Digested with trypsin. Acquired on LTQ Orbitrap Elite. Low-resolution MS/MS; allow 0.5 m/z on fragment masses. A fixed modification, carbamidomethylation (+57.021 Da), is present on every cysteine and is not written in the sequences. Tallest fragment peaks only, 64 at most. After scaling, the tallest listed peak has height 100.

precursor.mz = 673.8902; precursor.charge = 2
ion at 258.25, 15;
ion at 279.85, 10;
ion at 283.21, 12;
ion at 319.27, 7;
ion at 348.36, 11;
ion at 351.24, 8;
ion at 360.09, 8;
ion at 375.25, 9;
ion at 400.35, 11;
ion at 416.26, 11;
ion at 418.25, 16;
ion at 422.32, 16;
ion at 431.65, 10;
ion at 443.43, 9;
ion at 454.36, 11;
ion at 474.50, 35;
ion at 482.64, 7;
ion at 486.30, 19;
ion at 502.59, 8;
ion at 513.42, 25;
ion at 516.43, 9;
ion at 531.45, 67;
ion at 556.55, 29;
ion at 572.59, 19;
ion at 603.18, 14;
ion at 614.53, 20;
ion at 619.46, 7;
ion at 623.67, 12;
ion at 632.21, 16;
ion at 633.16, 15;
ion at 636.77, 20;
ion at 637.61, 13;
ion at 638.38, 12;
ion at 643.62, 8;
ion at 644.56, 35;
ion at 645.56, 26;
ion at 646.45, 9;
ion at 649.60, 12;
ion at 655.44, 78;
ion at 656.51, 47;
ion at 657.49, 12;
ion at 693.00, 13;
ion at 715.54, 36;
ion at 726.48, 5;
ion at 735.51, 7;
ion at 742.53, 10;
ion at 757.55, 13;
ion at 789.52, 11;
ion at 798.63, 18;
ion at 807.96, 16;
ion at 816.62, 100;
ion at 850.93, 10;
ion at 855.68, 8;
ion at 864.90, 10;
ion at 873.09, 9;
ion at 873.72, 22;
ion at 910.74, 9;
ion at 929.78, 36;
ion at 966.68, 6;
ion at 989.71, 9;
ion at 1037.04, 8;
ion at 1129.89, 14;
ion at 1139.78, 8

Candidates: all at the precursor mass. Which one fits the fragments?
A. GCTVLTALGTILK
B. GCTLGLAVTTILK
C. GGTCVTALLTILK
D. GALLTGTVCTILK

Select A (GCTVLTALGTILK).

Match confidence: 99%
Matched peaks:
319.27	b3+
400.35	b4-H2O+
418.25	b4+
474.50	y4+
513.42	b5-H2O+
531.45	y5+
614.53	b6-H2O+
644.56	y6+
715.54	y7+
798.63	y8-H2O+ or b8-H2O+
816.62	y8+
855.68	b9-H2O+
873.72	b9+
929.78	y9+
1129.89	y11+